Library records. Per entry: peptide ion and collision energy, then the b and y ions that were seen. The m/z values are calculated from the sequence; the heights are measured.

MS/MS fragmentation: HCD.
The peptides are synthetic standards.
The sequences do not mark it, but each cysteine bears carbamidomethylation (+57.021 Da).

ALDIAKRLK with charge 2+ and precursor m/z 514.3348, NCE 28
185.128, 417 b2
300.155, 917 b3
364.761, 417 y6^2
416.298, 167 y3
422.274, 1000 y7^2
478.816, 500 y8^2
544.393, 333 y4
615.430, 667 y5
728.514, 250 y6
843.541, 583 y7

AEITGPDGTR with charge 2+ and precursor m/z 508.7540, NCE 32
175.119, 20 y1
201.087, 590 b2
273.138, 60 y5^2
301.648, 40 y6^2
314.171, 80 b3
333.188, 220 y3
352.172, 50 y7^2
408.714, 40 y8^2
415.219, 70 b4
448.215, 20 y4
472.240, 10 b5
545.268, 260 y5
602.289, 680 y6
703.337, 1000 y7
816.421, 360 y8

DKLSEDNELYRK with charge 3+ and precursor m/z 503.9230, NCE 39
147.113, 250 y1
233.642, 30 y3^2
244.129, 370 b2
290.184, 80 y4^2
303.214, 230 y2
354.706, 20 y5^2
357.213, 300 b3
411.727, 100 y6^2
444.245, 100 b4
466.277, 1000 y3
469.241, 100 y7^2
533.762, 50 y8^2
573.288, 110 b5
577.278, 240 y9^2
579.361, 830 y4
633.820, 90 y10^2
688.315, 140 b6
708.404, 320 y5
802.358, 60 b7
822.447, 210 y6
931.400, 30 b8
937.474, 260 y7
1066.516, 80 y8
1153.548, 110 y9

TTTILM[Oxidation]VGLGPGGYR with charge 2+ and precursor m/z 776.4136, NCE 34
175.119, 50 y1
203.103, 40 b2
304.150, 70 b3
338.182, 20 y2
360.195, 20 y7^2
395.204, 30 y3
417.234, 60 b4
452.225, 10 y4
530.318, 40 b5
549.278, 150 y5
606.299, 370 y6
677.354, 10 b6
719.383, 130 y7
776.405, 1000 y8
875.473, 410 y9
1022.509, 230 y10
1135.593, 200 y11
1248.677, 30 y12
1349.725, 20 y13

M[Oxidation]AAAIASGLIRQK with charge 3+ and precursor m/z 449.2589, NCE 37
147.113, 290 y1
216.140, 10 y3^2
219.080, 420 b2
272.682, 80 y4^2
275.171, 50 y2
290.117, 260 b3
329.224, 110 y5^2
357.735, 170 y6^2
361.154, 230 b4
401.251, 300 y7^2
431.272, 400 y3
436.769, 270 y8^2
474.238, 80 b5
493.311, 90 y9^2
528.830, 50 y10^2
544.357, 820 y4
545.275, 20 b6
632.307, 10 b7
657.441, 200 y5
714.462, 770 y6
801.494, 1000 y7
872.531, 990 y8
985.615, 120 y9
1056.652, 40 y10

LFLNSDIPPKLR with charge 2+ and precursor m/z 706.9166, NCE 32
175.119, 360 y1
261.160, 520 b2
288.203, 60 y2
374.244, 80 b3
463.277, 10 y8^2
488.287, 30 b4
513.351, 90 y4
520.298, 60 y9^2
576.840, 140 y10^2
610.404, 1000 y5
650.375, 70 y11^2
690.346, 70 b6
723.488, 380 y6
803.430, 10 b7
838.515, 140 y7
925.547, 250 y8
1039.589, 360 y9
1152.674, 190 y10